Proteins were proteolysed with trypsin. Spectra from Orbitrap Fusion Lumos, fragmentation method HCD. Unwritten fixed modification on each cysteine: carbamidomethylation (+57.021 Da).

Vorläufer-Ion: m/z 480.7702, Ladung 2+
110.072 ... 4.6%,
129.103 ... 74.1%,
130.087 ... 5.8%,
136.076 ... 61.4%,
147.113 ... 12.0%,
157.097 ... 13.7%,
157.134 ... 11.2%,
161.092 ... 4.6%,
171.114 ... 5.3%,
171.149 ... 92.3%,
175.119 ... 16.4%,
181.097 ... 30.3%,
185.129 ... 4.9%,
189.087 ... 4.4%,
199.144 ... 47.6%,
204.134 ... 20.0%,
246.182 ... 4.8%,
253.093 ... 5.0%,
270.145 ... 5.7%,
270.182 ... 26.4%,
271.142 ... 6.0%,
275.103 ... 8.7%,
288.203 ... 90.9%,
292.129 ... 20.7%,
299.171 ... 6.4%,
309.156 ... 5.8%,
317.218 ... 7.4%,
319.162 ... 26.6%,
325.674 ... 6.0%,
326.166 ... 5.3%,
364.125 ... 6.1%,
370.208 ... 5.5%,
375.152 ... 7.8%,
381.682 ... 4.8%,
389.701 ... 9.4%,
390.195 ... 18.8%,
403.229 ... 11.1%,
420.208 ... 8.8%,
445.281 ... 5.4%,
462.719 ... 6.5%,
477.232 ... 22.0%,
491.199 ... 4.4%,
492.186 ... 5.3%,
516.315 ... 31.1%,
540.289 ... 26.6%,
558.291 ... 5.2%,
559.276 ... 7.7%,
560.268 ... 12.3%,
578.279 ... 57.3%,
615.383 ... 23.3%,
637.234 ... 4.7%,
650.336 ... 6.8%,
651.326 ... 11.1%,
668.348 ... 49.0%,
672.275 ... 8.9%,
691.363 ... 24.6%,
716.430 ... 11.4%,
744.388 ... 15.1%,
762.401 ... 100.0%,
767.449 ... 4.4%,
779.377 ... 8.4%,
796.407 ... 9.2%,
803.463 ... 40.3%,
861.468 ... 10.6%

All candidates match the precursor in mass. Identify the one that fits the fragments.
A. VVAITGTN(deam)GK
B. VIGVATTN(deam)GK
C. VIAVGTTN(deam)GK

Selected: A, VVAITGTN(deam)GK. Match counts for b and y ions: 11 for A, 7 for B and 6 for C.

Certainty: 99%
Fragment annotation: 762.40 = y8; 171.15 = a2; 129.10 = y1-H2O; 578.28 = y6; 199.14 = b2; 319.16 = y3; 270.18 = b3; 691.36 = y7; 477.23 = y5; 204.13 = y2; 744.39 = y8-H2O; 560.27 = y6-H2O; 147.11 = y1; 157.13 = int. AI-CO; 861.47 = y9; 420.21 = y4; 375.15 = int. TGTN(deam); 130.09 = y1-NH3; 171.11 = int. VA; 185.13 = int. AI